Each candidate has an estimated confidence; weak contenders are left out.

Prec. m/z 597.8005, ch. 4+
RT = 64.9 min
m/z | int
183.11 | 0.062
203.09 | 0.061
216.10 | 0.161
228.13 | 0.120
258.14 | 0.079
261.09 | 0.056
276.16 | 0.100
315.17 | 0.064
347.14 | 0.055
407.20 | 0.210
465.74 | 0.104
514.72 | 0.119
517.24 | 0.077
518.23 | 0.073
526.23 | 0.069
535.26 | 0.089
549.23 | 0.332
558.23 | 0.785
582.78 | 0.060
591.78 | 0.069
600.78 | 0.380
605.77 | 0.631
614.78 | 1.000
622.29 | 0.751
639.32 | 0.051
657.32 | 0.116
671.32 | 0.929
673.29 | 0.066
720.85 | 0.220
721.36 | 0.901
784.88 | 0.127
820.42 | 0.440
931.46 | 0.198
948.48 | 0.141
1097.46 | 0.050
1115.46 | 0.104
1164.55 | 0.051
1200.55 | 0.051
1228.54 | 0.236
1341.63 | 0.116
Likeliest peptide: MM[+15.9949]HTRPEESLLVQVVSQMEK - likely, 75%; or M[+15.9949]MHTRPEESLLVQVVSQMEK - unlikely, 20%
Precursor neutral mass: 2387.173 Da
Interpreted peaks, taking the likeliest candidate: 276.16 -> y2; 407.20 -> y3; 535.26 -> y4; 622.29 -> y5; 721.36 -> y6; 820.42 -> y7; 948.48 -> y8; 673.29 -> b5; 514.72 -> b8(2+); 1115.46 -> b9; 558.23 -> b9(2+); 1228.54 -> b10; 614.78 -> b10(2+); 1341.63 -> b11; 671.32 -> b11(2+); 720.85 -> b12(2+); 784.88 -> b13(2+); 258.14 -> y2-H2O; 517.24 -> y4-H2O; 518.23 -> y4-NH3; 931.46 -> y8-NH3; 465.74 -> y8-H2O(2+); 549.23 -> b9-H2O(2+); 1164.55 -> b10-CH4SO; 605.77 -> b10-H2O(2+); 1200.55 -> a10; 216.10 -> SQ internal; 228.13 -> VQ internal; 261.09 -> ME internal; 315.17 -> VSQ internal; 347.14 -> SQM internal

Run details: Digested with trypsin. Fragmentation was carried out by HCD.